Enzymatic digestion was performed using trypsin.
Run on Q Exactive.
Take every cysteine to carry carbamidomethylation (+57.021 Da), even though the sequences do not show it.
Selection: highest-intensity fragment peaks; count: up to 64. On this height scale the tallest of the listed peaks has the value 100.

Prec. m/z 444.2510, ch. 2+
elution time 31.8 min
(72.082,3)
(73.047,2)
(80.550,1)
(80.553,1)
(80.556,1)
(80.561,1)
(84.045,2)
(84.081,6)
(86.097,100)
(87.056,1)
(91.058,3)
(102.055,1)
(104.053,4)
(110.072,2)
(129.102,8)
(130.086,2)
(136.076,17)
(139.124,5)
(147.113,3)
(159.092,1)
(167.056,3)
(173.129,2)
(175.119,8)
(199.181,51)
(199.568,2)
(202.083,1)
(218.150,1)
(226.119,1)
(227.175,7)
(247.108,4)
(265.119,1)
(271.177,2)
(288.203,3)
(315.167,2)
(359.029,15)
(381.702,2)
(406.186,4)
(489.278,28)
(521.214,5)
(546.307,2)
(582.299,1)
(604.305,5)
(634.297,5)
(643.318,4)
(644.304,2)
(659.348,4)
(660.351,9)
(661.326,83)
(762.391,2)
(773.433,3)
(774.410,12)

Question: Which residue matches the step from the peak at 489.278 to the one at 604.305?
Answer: Gap of 115.027 observed, consistent with residue mass 115.027 for aspartate (D).

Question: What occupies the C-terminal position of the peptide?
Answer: R (arginine).

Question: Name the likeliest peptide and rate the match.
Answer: LIGDSNLR
How sure: 99%
Other contenders: nothing close

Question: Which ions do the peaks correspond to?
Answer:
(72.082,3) unknown
(73.047,2) unknown
(80.550,1) unknown
(80.553,1) unknown
(80.556,1) unknown
(80.561,1) unknown
(84.045,2) unknown
(84.081,6) unknown
(86.097,100) imm L/I
(87.056,1) imm N
(91.058,3) unknown
(102.055,1) unknown
(104.053,4) unknown
(110.072,2) unknown
(129.102,8) unknown
(130.086,2) unknown
(136.076,17) unknown
(139.124,5) unknown
(147.113,3) unknown
(159.092,1) unknown
(167.056,3) unknown
(173.129,2) unknown
(175.119,8) y1
(199.181,51) a2
(199.568,2) unknown
(202.083,1) internal SN
(218.150,1) unknown
(226.119,1) unknown
(227.175,7) b2
(247.108,4) unknown
(265.119,1) unknown
(271.177,2) y2-NH3
(288.203,3) y2
(315.167,2) internal SNL
(359.029,15) unknown
(381.702,2) unknown
(406.186,4) unknown
(489.278,28) y4
(521.214,5) unknown
(546.307,2) unknown
(582.299,1) unknown
(604.305,5) y5
(634.297,5) unknown
(643.318,4) y6-H2O
(644.304,2) y6-NH3
(659.348,4) unknown
(660.351,9) unknown
(661.326,83) y6
(762.391,2) unknown
(773.433,3) unknown
(774.410,12) y7

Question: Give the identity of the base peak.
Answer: Identity of m/z 86.097: imm L/I - the immonium ion of leucine or isoleucine.

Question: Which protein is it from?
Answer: Tetratricopeptide repeat protein (FUT82_03820, A0AAE6M6Y5, Treponema phagedenis), residues 303 to 310 (other genes whose proteins hold it: 1).

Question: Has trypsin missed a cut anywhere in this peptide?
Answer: Zero missed sites.